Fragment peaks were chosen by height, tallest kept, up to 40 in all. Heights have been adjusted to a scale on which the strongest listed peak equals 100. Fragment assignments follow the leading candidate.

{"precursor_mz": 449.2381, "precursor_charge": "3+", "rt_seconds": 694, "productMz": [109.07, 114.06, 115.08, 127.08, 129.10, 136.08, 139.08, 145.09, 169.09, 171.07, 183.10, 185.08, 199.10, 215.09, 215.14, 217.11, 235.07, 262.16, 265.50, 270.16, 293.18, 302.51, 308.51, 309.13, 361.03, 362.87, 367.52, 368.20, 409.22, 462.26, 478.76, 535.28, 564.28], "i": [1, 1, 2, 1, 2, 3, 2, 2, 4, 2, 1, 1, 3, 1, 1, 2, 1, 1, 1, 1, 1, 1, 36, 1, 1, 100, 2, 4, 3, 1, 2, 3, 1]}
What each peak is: y5 (564.28) | y8 2+ +GVP (409.22)
Ranked matches:
  KASNGAGVPNGAFR: 55%
Observed mass: 1344.692 Da

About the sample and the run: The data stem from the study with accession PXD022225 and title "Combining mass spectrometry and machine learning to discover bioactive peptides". The origin of the sample is Mus musculus. Experimental condition: material: brain; strain: C57BL/KS; genotype: Lepr db/+; health: lean control; time: age 15 weeks. Protease: none. Ion dissociation was performed by HCD.